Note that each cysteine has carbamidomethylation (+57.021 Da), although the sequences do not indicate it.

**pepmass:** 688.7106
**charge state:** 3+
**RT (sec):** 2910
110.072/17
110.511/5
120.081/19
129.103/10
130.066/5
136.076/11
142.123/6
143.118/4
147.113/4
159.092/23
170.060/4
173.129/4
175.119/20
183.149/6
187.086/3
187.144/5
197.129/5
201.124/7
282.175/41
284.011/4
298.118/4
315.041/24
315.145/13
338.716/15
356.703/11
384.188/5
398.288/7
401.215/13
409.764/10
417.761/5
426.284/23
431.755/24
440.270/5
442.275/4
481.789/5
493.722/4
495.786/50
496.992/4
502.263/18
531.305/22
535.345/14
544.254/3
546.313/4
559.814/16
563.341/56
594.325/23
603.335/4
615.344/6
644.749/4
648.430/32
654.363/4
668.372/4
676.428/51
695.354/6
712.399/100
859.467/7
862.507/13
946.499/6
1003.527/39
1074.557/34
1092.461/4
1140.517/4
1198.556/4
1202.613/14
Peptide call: RGLVHIWQAGSFPITPER
Match confidence: 99%
Molecular formula: C95H146N28O24; Calculated mass: 2063.1065 Da; Error: +1.7 ppm; Precursor neutral mass: 2063.110 Da
Marked peaks: 110.072: imm(H), 120.081: imm(F), 159.092: imm(W), 175.119: y1, 282.175: b5^2, 315.145: WQ internal, 338.716: b6^2, 356.703: y6^2, 384.188: y3-NH3, 398.288: a4, 401.215: y3, 426.284: b4, 431.755: b7^2, 495.786: b8^2, 502.263: y4, 531.305: b9^2, 535.345: a5, 546.313: b5-NH3, 559.814: b10^2, 563.341: b5, 594.325: b11-H2O^2, 603.335: b11^2, 615.344: y5, 648.430: a6, 676.428: b6, 712.399: y6, 859.467: y7, 862.507: b7, 946.499: y8, 1003.527: y9, 1074.557: y10, 1202.613: y11

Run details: Sample origin: Homo sapiens. Acquired with HCD fragmentation.